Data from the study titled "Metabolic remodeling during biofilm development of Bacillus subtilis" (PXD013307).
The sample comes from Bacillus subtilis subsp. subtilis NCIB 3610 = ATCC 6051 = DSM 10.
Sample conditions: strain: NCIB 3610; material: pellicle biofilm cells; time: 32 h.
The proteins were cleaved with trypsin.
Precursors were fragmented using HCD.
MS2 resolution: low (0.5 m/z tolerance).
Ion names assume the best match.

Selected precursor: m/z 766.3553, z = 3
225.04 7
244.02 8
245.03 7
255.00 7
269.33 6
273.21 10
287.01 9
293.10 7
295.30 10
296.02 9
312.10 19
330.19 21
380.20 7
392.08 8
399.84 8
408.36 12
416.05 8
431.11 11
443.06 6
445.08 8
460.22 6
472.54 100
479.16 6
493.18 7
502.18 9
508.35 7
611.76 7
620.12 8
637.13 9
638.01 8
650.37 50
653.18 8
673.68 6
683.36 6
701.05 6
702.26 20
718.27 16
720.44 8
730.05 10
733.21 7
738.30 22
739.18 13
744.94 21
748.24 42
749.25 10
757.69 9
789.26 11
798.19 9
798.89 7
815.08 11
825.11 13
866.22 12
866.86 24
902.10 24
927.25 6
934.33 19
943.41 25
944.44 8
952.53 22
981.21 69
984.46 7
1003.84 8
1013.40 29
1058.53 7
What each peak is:
ion	m/z
b3-H2O	255.00
b3	273.21
y2-NH3	287.01
y4++	295.30
b4-H2O	312.10
b4	330.19
y6++	408.36
b5	431.11
y3	460.22
y12+++ or y8++	472.54
b6	502.18
b12++	620.12
y11++	650.37
b8-H2O	702.26
y5	718.27
b8	720.44
y13++	789.26
y14++	825.11
b9-NH3	866.22
y16++	934.33
y8	943.41
y8 M+1	944.44
y17++	984.46
y18++	1013.40
y9	1058.53
Likeliest peptide: SGKGTAM(ox)AYDQIDGAPEERER (99%)
Formula: C93H149N29O37S; Calculated mass: 2296.0390 Da; Precursor error: +2.2 ppm; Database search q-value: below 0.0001; Source protein: Elongation factor Tu (tuf, P33166); Location: 40-60; Taxon: Bacillus subtilis